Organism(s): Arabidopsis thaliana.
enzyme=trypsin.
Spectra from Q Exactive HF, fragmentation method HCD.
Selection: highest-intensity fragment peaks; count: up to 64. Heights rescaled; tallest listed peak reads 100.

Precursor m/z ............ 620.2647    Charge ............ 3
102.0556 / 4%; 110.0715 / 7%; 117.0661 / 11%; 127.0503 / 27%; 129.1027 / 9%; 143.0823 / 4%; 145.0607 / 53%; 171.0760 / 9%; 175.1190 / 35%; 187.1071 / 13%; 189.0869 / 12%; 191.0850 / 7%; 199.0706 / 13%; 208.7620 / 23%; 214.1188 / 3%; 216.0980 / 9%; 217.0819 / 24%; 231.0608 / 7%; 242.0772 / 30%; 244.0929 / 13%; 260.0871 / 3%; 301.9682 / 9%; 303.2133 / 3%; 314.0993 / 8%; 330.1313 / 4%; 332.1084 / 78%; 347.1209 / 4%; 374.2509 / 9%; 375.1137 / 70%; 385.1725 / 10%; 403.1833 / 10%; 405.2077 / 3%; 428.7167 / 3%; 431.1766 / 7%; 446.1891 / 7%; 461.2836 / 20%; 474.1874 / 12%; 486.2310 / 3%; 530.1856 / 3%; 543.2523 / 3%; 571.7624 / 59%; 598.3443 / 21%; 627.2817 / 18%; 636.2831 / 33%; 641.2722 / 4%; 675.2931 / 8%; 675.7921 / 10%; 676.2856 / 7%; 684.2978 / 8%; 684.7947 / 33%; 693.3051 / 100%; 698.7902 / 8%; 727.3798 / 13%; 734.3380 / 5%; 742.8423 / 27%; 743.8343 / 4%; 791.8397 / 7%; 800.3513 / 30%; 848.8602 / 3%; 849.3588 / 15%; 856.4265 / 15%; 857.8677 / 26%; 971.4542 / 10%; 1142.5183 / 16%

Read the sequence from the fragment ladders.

The precursor appears at m/z 620.2647 with charge 3+; its neutral mass is 1857.772 Da.

y ladder, starting at 19.018 for water plus a proton, read from the C-terminus:
y1 175.1190: +156.1012 = R
y2 303.2133: +128.0943 = K
y3 374.2509: +71.0376 = A
y4 461.2836: +87.0327 = S
y5 598.3443: +137.0607 = H
y6 727.3798: +129.0355 = E
y7 856.4265: +129.0467 = E
y8 971.4542: +115.0277 = D
y10 1142.5183: +171.0641 = a gap consistent with G + N
Subtracting the last y ion from MH+: 716.26 = a gap, left open

b series, reading in from the N-terminus, initial value a proton (1.007):
b 145.0607: +144.0534 = a gap consistent with G + S
b 260.0871: +115.0264 = D
b 375.1137: +115.0266 = D
b 474.1874: +99.0737 = V

Between the cleavages of b 474.1874 and y 1142.5183, by the precursor mass: 243.08 = a gap consistent with D + Q, or E + N, or G + W

Reading, N- to C-terminus: [144.0534 Da]DDV[243.08 Da][171.0641 Da]DEEHSAKR (unresolved stretches are given as masses).

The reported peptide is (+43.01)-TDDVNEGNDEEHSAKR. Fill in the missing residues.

144.0534 = (+43.01)-T (calculated 144.053)
243.08 = NE (calculated 243.086)
171.0641 = GN (calculated 171.064)
Peptide mass: 1857.773 Da (calculated).

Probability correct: 90%
What each peak is: E immonium = 102.0556, H immonium = 110.0715, a1 = 117.0661, b1 = 145.0607, y1 = 175.1190, internal VN = 214.1188, internal NE-CO = 216.0980, internal DD = 231.0608, b2-H2O = 242.0772, internal NE = 244.0929, b2 = 260.0871, y2 = 303.2133, internal DDV = 330.1313, a3 = 347.1209, y3 = 374.2509, b3 = 375.1137, y7 2+ = 428.7167, a4 = 446.1891, y4 = 461.2836, b4 = 474.1874, y8 2+ = 486.2310, y9 2+ = 543.2523, y10 2+ = 571.7624, y5 = 598.3443, y11-H2O 2+ = 627.2817, y11 2+ = 636.2831, y12-H2O 2+ = 684.2978, y12-NH3 2+ = 684.7947, y12 2+ = 693.3051, y6 = 727.3798, y13 2+ = 742.8423, y14-NH3 2+ = 791.8397, y14 2+ = 800.3513, y15-H2O 2+ = 848.8602, y15-NH3 2+ = 849.3588, y7 = 856.4265, y15 2+ = 857.8677, y8 = 971.4542, y10 = 1142.5183